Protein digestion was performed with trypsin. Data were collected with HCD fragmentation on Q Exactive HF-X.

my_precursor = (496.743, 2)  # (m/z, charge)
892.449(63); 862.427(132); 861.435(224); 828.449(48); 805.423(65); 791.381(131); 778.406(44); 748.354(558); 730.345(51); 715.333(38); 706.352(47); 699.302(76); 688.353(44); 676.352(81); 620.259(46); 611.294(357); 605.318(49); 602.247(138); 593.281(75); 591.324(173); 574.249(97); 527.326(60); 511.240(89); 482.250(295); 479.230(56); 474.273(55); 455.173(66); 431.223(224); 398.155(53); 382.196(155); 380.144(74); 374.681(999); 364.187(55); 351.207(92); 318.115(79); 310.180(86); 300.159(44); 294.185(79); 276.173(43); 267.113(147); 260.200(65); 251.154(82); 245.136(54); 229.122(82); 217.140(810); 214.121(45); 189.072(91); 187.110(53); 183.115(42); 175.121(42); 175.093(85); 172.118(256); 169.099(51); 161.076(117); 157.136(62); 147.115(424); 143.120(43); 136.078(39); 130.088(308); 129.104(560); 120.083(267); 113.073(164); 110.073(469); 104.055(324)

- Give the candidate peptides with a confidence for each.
  MLHEMGFK
Certainty: high, 99%

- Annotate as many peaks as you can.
  104.055 [immonium M] | 110.073 [immonium H] | 120.083 [immonium F] | 129.104 [y_1-H2O] | 130.088 [y_1-NH3] | 147.115 [y_1] | 161.076 [int(MG-CO)] | 189.072 [int(MG)] | 217.140 [a_2] | 245.136 [b_2] | 251.154 [int(LH)] | 267.113 [int(HE)] | 276.173 [y_2-H2O] | 294.185 [y_2] | 318.115 [int(EMG)] | 351.207 [y_3] | 364.187 [b_3-H2O] | 374.681 [y_6(2+)] | 380.144 [int(HEM-H2O)] | 382.196 [b_3] | 398.155 [int(HEM)] | 431.223 [y_7(2+)] | 482.250 [y_4] | 511.240 [b_4] | 593.281 [y_5-H2O] | 611.294 [y_5] | 699.302 [b_6] | 730.345 [y_6-H2O] | 748.354 [y_6] | 861.435 [y_7]

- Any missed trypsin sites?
  Zero.

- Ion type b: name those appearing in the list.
  b2, b3, b4 and b6.

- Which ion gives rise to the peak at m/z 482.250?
  The identity of the m/z 482.250 peak is y_4: the last 4 residues (MGFK), charge 1+.

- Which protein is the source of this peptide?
  6-phospho-beta-glucosidase (RAK27_03110, A0AAW9K2G9, Carnobacterium maltaromaticum), residues 82 to 89.